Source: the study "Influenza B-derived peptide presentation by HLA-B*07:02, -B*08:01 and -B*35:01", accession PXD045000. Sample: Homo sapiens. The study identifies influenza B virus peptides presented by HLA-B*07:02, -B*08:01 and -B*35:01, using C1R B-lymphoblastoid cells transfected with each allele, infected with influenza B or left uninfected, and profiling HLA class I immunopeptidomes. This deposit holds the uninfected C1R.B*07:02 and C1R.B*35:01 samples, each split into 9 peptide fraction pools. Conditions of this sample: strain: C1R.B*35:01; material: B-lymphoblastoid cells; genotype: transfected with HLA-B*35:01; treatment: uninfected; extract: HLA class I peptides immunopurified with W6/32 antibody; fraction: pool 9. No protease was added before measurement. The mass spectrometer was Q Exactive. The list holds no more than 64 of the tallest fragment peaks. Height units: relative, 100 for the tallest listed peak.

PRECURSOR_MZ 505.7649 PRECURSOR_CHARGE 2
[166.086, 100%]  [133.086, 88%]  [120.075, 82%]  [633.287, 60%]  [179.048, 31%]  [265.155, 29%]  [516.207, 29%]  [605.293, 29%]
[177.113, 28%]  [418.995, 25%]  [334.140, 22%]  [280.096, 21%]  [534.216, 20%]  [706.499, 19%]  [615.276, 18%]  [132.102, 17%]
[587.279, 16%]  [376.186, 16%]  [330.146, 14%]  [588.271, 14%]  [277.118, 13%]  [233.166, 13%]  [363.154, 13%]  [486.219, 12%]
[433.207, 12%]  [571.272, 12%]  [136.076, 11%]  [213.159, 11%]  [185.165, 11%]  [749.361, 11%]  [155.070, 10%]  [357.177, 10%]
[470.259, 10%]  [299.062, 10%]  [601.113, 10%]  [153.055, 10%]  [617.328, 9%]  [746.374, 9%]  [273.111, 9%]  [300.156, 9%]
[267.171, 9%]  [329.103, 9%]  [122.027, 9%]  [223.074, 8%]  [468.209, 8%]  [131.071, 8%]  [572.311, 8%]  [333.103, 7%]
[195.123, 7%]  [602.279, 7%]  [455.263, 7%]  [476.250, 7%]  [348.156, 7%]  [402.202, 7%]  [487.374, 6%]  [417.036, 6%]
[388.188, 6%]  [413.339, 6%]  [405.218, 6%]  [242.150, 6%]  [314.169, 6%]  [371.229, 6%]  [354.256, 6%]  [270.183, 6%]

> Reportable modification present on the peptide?
No modifications to list.

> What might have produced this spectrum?
EAFEGVIVF, 0.99

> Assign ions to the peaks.
y1 = 166.086, b6 = 633.287, y2 = 265.155, b5-H2O = 516.207, a6 = 605.293, internal-FEG = 334.140, b5 = 534.216, b6-H2O = 615.276, b3-H2O = 330.146, internal-FEGV = 433.207, b7 = 746.374, b3 = 348.156, internal-GVI = 270.183

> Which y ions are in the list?
y1 and y2.

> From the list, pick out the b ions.
b3, b5, b6 and b7.

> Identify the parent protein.
Protein strawberry notch homolog 2 (SBNO2, Q9Y2G9), residues 378 to 386.

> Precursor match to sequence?
Calculated m/z 505.7633 implies an error of +3.2 ppm.